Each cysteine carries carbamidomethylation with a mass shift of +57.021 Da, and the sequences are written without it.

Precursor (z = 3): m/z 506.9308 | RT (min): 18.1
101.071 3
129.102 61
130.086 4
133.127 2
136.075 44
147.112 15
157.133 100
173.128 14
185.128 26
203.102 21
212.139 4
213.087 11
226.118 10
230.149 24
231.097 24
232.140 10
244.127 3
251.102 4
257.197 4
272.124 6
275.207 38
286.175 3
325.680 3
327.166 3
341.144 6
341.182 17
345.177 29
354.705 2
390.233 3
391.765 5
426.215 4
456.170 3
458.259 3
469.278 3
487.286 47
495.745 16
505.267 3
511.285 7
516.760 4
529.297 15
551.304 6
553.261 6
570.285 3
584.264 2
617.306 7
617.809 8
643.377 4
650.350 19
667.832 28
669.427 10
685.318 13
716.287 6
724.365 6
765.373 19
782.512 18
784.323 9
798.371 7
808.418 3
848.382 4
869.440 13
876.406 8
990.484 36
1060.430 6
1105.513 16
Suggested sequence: ALTKDPQDYPDKK - very high
Formula: C67H107N17O23
Theoretical neutral mass: 1517.7726 Da
Intensity explained: 79%
Bond coverage: 11 of 12
Taxon: Homo sapiens
Observed mass: 1517.771 Da
Order taken from the database: P6-Q7
Interpreted peaks: {"157.133": "a2", "129.102": "y1-H2O", "487.286": "y4", "136.075": "imm Y", "275.207": "y2", "990.484": "y8", "345.177": "int TKD", "667.832": "y11^2+", "185.128": "b2", "230.149": "int TK", "650.350": "y5", "765.373": "y6", "341.182": "int KDP", "1105.513": "y9", "495.745": "y8^2+", "529.297": "b5", "147.112": "y1", "869.440": "b8", "213.087": "int DP", "226.118": "int PQ", "617.809": "y10^2+ isotope", "876.406": "y7-NH3", "511.285": "b5-H2O", "617.306": "y10^2+", "724.365": "y12^2+", "716.287": "int PQDYPD", "341.144": "int DPQ", "553.261": "y9^2+", "212.139": "int TK-H2O", "130.086": "y1-NH3", "257.197": "y2-H2O", "426.215": "b8-H2O^2+", "286.175": "b3", "458.259": "int LTKD", "325.680": "y5^2+", "327.166": "int TKD-H2O", "390.233": "y3", "469.278": "y4-H2O", "101.071": "imm Q", "456.170": "int DPQD", "244.127": "int KD"}

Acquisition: Biological source: Homo sapiens. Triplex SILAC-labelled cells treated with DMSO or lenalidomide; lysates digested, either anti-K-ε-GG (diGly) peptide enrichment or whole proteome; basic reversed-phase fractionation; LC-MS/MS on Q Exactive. Experimental condition: extract: whole proteome; method: triplex SILAC (light/medium/heavy), basic reversed-phase fractionation, Q Exactive; silac mix: light lenalidomide 1 uM, medium lenalidomide 10 uM, heavy DMSO; fraction: 10. Proteolytic enzyme: trypsin. The peptide ions were fragmented by HCD.